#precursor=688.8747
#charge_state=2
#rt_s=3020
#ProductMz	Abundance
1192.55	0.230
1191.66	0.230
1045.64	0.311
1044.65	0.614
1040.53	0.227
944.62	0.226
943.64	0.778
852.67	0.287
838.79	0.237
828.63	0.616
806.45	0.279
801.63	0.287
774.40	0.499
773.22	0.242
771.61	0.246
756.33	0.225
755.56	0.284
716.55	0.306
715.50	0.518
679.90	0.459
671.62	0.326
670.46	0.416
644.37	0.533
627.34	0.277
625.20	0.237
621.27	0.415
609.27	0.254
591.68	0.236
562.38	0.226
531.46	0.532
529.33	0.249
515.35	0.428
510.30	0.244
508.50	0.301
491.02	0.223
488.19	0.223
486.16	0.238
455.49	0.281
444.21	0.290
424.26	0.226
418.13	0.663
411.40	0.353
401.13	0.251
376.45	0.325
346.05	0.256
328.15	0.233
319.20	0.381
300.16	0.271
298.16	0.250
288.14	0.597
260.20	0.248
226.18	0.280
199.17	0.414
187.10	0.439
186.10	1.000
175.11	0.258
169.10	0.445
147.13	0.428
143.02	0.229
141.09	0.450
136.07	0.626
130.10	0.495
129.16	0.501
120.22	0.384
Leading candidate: ANFTDLALIVN[Deamidated]GK (confidence 90%)
Chemical formula: C62H101N15O20 | Precursor error: +0.1 ppm | Share of listed intensity explained: 41% | Source protein: Extracellular solute-binding protein family 1 (Ccel_0145, B8I4H9) | Position in protein: 415-427 | Precursor neutral mass: 1375.735 Da | Residues whose order the peaks leave open: A1-N2, N11-G12
Ion assignments: imm F 120.22 | y1-H2O 129.16 | y1 147.13 | b2-NH3 169.10 | b2 186.10 | y3 319.20 | y4 418.13 | y5 531.46 | y6-NH3 627.34 | y6 644.37 | parent-H2O²⁺ 679.90 | y7 715.50 | y7+i 716.55 | y8 828.63 | y9 943.64 | y9+i 944.62 | b10-H2O 1040.53 | y10 1044.65 | y10+i 1045.64 | y11 1191.66

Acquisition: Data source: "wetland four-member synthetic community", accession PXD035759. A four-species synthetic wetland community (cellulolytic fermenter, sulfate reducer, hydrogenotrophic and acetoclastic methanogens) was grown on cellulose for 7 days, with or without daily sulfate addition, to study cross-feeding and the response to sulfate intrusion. Conditions of this sample: organism: Ruminiclostridium cellulolyticum + Desulfovibrio vulgaris + Methanospirillum hungatei + Methanosaeta concilii; strain: H10 + Hildenborough + JF-1 + GP6; material: cells (quad-culture cell pellet); medium: modified VM medium with 10 g/L cellulose. The proteins underwent trypsin digestion. Which instrument and fragmentation? LTQ Orbitrap Elite and HCD. Fragment m/z values are accurate only to about 0.5.